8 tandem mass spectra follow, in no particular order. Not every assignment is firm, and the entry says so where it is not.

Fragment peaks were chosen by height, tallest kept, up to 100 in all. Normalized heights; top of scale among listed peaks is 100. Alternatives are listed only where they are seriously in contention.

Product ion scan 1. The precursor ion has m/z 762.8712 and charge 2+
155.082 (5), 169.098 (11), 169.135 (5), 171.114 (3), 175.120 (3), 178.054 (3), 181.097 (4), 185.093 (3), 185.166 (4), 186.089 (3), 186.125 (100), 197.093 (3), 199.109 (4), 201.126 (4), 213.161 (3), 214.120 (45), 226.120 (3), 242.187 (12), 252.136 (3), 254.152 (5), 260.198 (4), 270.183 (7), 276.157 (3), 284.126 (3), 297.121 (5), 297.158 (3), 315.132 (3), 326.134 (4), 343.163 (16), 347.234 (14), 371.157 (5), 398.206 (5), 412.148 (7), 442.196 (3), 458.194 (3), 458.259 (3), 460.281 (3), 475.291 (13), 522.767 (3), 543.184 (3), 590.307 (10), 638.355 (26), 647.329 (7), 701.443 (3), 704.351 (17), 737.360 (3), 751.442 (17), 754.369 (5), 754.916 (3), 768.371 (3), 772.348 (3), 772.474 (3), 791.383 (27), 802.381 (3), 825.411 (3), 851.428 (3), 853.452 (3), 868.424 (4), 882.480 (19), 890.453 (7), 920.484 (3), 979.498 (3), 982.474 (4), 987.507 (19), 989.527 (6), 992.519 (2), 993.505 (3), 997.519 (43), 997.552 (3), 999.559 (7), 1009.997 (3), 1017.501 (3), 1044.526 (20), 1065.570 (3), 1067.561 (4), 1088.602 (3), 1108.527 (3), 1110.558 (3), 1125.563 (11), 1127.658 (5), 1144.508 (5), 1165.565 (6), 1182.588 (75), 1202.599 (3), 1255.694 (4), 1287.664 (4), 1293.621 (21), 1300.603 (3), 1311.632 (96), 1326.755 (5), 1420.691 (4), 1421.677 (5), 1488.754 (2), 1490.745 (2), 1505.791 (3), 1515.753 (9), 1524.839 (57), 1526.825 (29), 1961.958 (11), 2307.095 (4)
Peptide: NVEGQDMLYQSLK, 0.99
Bonds covered: 9 of 12; Order not fixed by the main ion series: N1-V2, Q5-D6, L12-K13
Fragment assignments: 186.09 (int GQ), 186.13 (a2), 197.09 (b2-NH3), 201.13 (int SL), 214.12 (b2), 242.19 (y2-H2O), 260.20 (y2), 297.12 (int EGQ-H2O), 315.13 (int EGQ), 326.13 (b3-NH3), 343.16 (b3), 347.23 (y3), 458.26 (y4-NH3), 475.29 (y4), 638.36 (y5), 751.44 (y6), 754.37 (precursor-NH3++), 882.48 (y7), 979.50 (y8-H2O), 1125.56 (y9), 1165.57 (y10-NH3), 1182.59 (y10), 1293.62 (y11-H2O), 1311.63 (y11)

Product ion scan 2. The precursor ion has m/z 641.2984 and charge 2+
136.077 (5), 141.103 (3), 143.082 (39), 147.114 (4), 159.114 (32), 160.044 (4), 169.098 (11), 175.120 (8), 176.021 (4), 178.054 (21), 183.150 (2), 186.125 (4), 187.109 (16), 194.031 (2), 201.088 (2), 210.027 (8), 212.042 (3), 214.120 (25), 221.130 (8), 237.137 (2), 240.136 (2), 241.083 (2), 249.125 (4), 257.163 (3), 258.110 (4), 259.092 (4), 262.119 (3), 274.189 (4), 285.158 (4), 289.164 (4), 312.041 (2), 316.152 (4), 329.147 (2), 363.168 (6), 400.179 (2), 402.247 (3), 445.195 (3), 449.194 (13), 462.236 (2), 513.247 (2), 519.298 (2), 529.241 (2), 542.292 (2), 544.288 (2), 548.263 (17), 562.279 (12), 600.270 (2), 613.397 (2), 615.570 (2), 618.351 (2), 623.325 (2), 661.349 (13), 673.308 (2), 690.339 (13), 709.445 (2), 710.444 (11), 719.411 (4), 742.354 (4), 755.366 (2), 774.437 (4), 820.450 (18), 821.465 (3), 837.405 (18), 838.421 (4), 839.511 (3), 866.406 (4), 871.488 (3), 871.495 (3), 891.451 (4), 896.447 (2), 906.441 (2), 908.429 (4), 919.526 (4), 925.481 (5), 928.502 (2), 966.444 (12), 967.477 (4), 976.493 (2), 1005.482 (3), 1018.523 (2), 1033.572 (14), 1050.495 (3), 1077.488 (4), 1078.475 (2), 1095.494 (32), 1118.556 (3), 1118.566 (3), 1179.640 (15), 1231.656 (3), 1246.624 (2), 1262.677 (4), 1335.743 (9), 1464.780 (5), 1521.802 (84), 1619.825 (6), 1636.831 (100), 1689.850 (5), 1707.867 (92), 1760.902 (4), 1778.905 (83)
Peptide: SVEEFQC(cam)LNR, 0.99
Bonds covered: 8 of 9; Order not fixed by the main ion series: S1-V2
Fragment assignments: 159.11 (a2), 169.10 (b2-H2O), 175.12 (y1), 187.11 (b2), 289.16 (y2), 316.15 (b3), 402.25 (y3), 445.20 (b4), 562.28 (y4), 673.31 (y5-NH3), 690.34 (y5), 837.41 (y6), 966.44 (y7), 1077.49 (y8-H2O), 1078.48 (y8-NH3), 1095.49 (y8)

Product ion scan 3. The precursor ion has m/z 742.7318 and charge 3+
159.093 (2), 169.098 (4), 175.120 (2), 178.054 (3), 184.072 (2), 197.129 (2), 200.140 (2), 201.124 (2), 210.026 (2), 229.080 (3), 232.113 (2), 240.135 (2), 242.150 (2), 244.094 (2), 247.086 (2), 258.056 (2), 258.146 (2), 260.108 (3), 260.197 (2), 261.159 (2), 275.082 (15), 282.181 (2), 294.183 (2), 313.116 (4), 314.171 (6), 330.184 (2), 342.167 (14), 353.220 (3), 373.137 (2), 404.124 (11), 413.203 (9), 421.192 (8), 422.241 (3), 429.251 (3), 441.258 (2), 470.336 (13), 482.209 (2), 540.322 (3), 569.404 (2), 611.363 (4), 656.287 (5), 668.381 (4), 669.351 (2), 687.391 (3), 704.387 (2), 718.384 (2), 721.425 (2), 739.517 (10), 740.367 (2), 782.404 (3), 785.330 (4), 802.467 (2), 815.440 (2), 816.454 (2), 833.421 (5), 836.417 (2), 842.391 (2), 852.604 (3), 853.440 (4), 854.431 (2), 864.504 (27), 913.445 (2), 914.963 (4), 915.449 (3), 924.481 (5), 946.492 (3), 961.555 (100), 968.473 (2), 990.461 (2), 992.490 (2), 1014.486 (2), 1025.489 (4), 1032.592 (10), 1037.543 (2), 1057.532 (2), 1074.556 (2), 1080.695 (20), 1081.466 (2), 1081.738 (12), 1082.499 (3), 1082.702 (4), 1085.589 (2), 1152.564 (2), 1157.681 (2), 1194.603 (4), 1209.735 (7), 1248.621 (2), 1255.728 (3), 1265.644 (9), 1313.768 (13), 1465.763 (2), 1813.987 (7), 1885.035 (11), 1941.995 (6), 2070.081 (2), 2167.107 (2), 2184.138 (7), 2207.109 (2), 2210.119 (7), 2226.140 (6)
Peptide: (ac)-ADLANEEKPAIAPPVFVFQK, 0.99
Bonds covered: 12 of 19; Order not fixed by the main ion series: A1-D2, N5-E6, P9-I11, P14-V15, F18-K20
Fragment assignments: 169.10 (int PA), 197.13 (int PV), 229.08 (b2), 244.09 (int NE), 258.15 (y2-NH3), 261.16 (y4++), 282.18 (int PAI), 294.18 (int PPV), 314.17 (a3), 342.17 (b3), 353.22 (int PAIA), 373.14 (int NEE), 413.20 (b4), 422.24 (y3), 540.32 (int PPVFV), 656.29 (b6), 668.38 (y5), 687.39 (int PPVFVF), 721.43 (y13++), 785.33 (b7), 853.44 (b16++), 864.50 (y7), 961.56 (y8), 1032.59 (y9), 1194.60 (b11), 1248.62 (b12-NH3), 1265.64 (b12), 1313.77 (y12), 1813.99 (y16), 1885.04 (y17)

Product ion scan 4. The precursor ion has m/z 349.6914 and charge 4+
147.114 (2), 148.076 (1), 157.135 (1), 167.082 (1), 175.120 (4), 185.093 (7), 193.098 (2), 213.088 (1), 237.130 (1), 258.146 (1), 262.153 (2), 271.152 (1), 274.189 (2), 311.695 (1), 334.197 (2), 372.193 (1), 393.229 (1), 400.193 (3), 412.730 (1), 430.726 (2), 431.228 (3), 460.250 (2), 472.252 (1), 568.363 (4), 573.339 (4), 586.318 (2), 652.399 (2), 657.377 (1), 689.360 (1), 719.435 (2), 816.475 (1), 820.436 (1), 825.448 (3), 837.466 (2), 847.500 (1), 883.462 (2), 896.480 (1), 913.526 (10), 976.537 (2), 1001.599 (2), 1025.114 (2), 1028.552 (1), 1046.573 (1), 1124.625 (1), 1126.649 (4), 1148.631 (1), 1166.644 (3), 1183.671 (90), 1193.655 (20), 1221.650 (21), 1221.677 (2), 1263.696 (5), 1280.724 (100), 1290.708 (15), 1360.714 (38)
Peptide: DPGGRPSRPSTLR, 0.99
Bonds covered: 7 of 12; Order not fixed by the main ion series: G4-R5, S7-R8, P9-L12
Fragment assignments: 175.12 (y1), 185.09 (a2), 213.09 (b2), 271.15 (int GGR), 573.34 (y5), 816.48 (y7), 913.53 (y8), 1126.65 (y10), 1166.64 (y11-NH3), 1183.67 (y11), 1221.65 (b12), 1263.70 (y12-NH3), 1280.72 (y12)

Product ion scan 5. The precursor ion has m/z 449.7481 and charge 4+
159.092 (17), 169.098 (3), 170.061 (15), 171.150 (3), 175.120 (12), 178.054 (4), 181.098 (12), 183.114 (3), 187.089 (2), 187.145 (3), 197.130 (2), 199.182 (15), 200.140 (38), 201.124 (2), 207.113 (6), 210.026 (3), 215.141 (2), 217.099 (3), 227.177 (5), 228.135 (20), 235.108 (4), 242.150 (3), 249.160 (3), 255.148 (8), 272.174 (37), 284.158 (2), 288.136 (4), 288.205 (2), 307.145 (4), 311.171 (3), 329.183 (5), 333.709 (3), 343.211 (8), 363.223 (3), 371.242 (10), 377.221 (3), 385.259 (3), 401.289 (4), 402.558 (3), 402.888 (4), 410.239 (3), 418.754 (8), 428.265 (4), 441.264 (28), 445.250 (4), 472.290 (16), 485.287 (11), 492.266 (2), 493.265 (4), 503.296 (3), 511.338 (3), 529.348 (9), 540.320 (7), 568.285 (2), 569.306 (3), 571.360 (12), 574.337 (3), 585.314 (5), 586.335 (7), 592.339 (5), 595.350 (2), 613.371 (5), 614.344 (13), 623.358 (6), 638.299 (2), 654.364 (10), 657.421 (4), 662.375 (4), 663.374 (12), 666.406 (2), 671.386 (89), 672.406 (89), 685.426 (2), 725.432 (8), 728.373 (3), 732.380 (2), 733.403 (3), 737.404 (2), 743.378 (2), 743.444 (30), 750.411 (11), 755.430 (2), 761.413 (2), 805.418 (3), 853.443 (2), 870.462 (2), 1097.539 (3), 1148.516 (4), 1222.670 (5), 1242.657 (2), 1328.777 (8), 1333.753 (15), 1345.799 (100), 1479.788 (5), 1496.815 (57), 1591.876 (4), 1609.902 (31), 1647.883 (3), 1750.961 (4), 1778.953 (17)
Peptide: WLYQRPQASHQLLR, 0.99
Bonds covered: 9 of 13; Order not fixed by the main ion series: Q4-A8
Fragment assignments: 159.09 (imm(W)), 175.12 (y1), 272.17 (a2), 288.21 (y2), 333.71 (y5++), 377.22 (y6++), 401.29 (y3), 445.25 (y11+++), 511.34 (y4-H2O), 529.35 (y4), 666.41 (y5), 1333.75 (y11), 1479.79 (y12-NH3), 1496.82 (y12), 1591.88 (y13-H2O), 1609.90 (y13)

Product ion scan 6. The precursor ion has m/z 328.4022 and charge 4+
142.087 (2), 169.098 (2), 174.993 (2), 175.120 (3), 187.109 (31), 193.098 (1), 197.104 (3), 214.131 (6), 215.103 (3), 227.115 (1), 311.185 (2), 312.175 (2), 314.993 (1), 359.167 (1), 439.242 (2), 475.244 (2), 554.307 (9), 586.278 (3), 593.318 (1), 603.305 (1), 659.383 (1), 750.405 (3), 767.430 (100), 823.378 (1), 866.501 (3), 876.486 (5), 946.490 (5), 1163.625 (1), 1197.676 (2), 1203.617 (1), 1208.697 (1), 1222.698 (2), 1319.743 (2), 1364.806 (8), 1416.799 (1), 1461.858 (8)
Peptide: SRDEGYQYHR, 0.90
Bonds covered: 6 of 9; Order not fixed by the main ion series: S1-D3, G5-Y6
Fragment assignments: 175.12 (y1), 227.12 (b2-NH3), 312.18 (y2), 359.17 (b3), 475.24 (y3), 586.28 (y4-NH3), 603.31 (y4), 823.38 (y6)

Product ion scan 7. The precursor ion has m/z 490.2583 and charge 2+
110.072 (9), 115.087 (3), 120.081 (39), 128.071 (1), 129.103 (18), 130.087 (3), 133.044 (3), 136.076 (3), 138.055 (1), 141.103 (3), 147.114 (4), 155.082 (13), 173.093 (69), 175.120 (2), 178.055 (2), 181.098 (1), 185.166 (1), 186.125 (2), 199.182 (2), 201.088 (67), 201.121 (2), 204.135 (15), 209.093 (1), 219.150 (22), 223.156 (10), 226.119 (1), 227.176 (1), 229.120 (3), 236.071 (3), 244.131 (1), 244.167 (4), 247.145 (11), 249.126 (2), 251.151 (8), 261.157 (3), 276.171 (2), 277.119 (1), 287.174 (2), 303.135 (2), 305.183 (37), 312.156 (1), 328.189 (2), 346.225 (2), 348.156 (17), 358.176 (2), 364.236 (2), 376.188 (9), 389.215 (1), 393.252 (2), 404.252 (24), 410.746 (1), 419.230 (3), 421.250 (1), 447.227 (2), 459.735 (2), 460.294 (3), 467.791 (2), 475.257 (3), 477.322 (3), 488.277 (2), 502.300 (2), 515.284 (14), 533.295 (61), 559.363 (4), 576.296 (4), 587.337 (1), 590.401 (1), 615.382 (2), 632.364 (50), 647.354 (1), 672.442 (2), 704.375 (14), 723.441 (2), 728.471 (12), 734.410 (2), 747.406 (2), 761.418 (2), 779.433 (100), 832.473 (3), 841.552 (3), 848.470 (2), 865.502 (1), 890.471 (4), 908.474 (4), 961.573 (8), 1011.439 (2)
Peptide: AEFVLDSAK, 0.75
Fragment assignments: 120.08 (imm(F)), 129.10 (y1-H2O), 130.09 (y1-NH3), 147.11 (y1), 173.09 (a2), 201.09 (b2), 201.12 (y2-NH3), 219.15 (int FV-CO), 229.12 (int LD), 247.15 (int FV), 249.13 (int EF-CO), 277.12 (int EF), 287.17 (y3-H2O), 305.18 (y3), 328.19 (int VLD), 348.16 (b3), 358.18 (int EFV-H2O), 376.19 (int EFV), 419.23 (a4), 447.23 (b4), 475.26 (int FVLD), 515.28 (y5-H2O), 533.30 (y5), 632.36 (y6), 761.42 (y7-H2O), 779.43 (y7), 890.47 (y8-H2O), 908.47 (y8)

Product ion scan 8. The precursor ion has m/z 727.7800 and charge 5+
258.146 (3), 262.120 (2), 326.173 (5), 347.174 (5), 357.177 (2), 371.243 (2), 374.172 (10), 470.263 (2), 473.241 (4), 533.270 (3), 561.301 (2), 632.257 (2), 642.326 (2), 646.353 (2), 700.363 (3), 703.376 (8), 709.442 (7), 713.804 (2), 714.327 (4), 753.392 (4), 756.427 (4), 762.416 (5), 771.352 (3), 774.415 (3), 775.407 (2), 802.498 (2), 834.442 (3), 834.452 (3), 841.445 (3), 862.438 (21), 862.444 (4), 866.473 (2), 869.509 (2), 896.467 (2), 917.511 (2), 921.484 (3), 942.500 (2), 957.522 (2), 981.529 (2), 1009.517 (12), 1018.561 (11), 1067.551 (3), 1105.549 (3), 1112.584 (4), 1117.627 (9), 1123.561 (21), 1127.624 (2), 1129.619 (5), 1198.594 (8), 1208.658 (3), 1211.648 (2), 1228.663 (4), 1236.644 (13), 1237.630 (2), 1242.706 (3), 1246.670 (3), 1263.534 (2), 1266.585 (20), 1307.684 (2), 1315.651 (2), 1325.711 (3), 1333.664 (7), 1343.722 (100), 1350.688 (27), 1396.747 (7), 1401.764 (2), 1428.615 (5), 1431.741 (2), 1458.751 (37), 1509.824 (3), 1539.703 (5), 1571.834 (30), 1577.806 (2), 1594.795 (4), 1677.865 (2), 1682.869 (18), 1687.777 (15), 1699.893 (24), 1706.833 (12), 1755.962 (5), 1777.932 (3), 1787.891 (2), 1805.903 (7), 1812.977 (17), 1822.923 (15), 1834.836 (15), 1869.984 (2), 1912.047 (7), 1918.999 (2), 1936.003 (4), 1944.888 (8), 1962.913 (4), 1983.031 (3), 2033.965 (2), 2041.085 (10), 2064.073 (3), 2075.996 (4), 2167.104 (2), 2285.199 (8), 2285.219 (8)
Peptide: LTRPGSSYFNLNPFEVLQIDPEVTDEEIKKR, 0.99
Bonds covered: 17 of 30; Order not fixed by the main ion series: L1-R3, P4-Y8, P13-F14, D25-R31
Fragment assignments: 262.12 (int FN), 326.17 (int IDP), 357.18 (int QID), 371.24 (b3), 374.17 (int PFE), 470.26 (int EVLQ), 473.24 (int PFEV), 762.42 (y19+++), 834.45 (a8), 841.45 (y14-H2O++), 862.44 (b15++), 862.44 (b8), 917.51 (y7), 1009.52 (b9), 1018.56 (y8), 1105.55 (b10-H2O), 1117.63 (y9), 1123.56 (b10), 1228.66 (y10-H2O), 1236.64 (b11), 1246.67 (y10), 1325.71 (y11-H2O), 1333.66 (b12-NH3), 1343.72 (y11), 1350.69 (b12), 1458.75 (y12), 1571.83 (y13), 1594.80 (b14), 1682.87 (y14-NH3), 1699.89 (y14), 1706.83 (b15-NH3), 1805.90 (b16-NH3), 1812.98 (y15), 1822.92 (b16), 1912.05 (y16), 1936.00 (b17), 2041.09 (y17), 2064.07 (b18), 2285.20 (y19)

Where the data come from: Sample from Homo sapiens. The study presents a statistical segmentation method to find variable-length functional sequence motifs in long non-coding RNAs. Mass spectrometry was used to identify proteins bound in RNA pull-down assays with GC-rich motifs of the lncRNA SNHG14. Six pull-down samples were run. Protease: trypsin. Instrument for these spectra: Orbitrap Exploris 480. Fragment peaks have been charge-reduced to 1+ wherever their charge could be determined.